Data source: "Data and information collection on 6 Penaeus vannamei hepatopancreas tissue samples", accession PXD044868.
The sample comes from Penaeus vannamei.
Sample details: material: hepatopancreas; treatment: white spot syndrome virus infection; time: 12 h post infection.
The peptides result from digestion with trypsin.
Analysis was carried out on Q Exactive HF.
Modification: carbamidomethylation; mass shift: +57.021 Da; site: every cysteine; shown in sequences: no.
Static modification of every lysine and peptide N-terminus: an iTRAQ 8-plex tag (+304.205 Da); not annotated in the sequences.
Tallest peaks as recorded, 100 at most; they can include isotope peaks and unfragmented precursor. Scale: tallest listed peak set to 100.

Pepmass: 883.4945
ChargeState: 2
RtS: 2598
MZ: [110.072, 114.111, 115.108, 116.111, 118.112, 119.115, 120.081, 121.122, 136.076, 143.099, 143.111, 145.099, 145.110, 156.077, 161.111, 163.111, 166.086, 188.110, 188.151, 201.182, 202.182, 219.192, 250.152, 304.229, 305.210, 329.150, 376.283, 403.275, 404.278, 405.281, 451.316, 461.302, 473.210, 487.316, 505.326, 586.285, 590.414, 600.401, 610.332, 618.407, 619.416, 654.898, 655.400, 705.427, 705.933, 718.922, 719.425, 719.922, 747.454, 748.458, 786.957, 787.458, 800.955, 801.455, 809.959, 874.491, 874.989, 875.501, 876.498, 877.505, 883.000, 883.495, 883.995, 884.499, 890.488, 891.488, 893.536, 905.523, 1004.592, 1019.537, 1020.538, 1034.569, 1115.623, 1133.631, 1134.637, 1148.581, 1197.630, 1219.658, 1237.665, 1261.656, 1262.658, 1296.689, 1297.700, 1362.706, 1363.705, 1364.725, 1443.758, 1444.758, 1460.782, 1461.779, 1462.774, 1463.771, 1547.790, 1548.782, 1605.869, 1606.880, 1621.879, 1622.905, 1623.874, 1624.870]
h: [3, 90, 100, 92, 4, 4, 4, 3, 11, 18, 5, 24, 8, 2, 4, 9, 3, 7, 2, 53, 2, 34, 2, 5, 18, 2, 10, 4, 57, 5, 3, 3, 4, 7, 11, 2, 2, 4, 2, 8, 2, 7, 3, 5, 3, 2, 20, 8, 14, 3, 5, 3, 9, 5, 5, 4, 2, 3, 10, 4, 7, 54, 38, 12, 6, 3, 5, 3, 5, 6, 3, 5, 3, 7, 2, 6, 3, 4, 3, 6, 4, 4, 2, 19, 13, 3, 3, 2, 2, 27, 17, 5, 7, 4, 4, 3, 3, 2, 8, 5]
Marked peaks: 166.086: y1; 329.150: y2; 890.488: y4; 1019.537: y5; 1148.581: y6; 1261.656: y7; 1362.706: y8; 404.278: b1; 505.326: b2; 618.407: b3; 747.454: b4; 876.498: b5; 654.898: b6++; 719.425: b7++; 800.955: b8++; 487.316: b2-H2O; 600.401: b3-H2O; 376.283: a1; 590.414: a3; 874.491: parent-H2O++; 883.495: parent++; 136.076: Imm-Y; 305.210: whole tag; 114.111: tag reporter; 115.108: tag reporter; 116.111: tag reporter; 118.112: tag reporter; 119.115: tag reporter; 121.122: tag reporter; 405.281: b1 isotope; 619.416: b3 isotope; 655.400: b6++ isotope; 719.922: b7++ isotope; 748.458: b4 isotope; 801.455: b8++ isotope; 874.989: parent-H2O++ isotope; 877.505: b5 isotope; 883.995: parent++ isotope; 884.499: parent++ 2nd isotope; 891.488: y4 isotope; 1020.538: y5 isotope; 1262.658: y7 isotope; 1363.705: y8 isotope
Top hit: VTLEEKEYF
Conf.: very strong
Chemical formula: C68[13C]14H128N16[15N]2O24 | Precursor mass error: -0.8 ppm | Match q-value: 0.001 | Precursor neutral mass: 1764.974 Da